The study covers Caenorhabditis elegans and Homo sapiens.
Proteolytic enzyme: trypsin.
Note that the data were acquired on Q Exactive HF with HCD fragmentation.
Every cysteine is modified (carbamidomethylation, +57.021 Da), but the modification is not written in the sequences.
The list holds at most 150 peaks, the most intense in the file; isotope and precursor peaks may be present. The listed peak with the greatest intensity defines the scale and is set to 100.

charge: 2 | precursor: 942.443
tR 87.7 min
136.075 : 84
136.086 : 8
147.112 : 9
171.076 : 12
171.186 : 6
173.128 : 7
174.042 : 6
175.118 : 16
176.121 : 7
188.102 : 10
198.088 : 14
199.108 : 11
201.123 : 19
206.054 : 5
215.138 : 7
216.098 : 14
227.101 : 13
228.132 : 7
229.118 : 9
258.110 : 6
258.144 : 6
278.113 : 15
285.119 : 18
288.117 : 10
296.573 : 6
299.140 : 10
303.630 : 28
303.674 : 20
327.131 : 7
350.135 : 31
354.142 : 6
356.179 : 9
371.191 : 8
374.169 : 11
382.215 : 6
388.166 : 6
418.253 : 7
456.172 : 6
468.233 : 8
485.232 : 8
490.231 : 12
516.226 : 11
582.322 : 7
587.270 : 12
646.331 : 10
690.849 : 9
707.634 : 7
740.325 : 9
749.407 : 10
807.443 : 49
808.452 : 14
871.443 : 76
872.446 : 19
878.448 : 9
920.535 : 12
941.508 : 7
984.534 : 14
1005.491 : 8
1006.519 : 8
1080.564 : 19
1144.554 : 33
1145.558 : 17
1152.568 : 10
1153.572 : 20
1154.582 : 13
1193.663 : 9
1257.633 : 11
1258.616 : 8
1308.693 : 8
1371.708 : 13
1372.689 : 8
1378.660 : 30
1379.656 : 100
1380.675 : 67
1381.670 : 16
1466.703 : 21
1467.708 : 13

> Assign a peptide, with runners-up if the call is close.
1) DAYYNLCLPQRPNM(ox)I (confidence 99%)

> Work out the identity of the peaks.
imm(Y) = 136.075 | y7 = 871.443 | y7-CH4SO = 807.443 | y9 = 1144.554 | b3 = 350.135 | y7 M+1 = 872.446 | y9-CH4SO = 1080.564 | y9 M+1 = 1145.558 | y7-CH4SO M+1 = 808.452 | y8 = 984.534 | y11 = 1371.708 | y4 = 490.231 | y10 = 1257.633 | y5 = 646.331 | b6 = 740.325 | y2-CH4SO = 215.138 | int NLC = 388.166 | int PQR = 382.215

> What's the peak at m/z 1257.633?
You are looking at y10 at m/z 1257.633, which corresponds to the last 10 residues (LCLPQRPNMI), charge 1+.

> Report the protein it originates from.
Ufm1-specific protease 2 (UFSP2, Q9NUQ7, Homo sapiens), residues 455 to 469.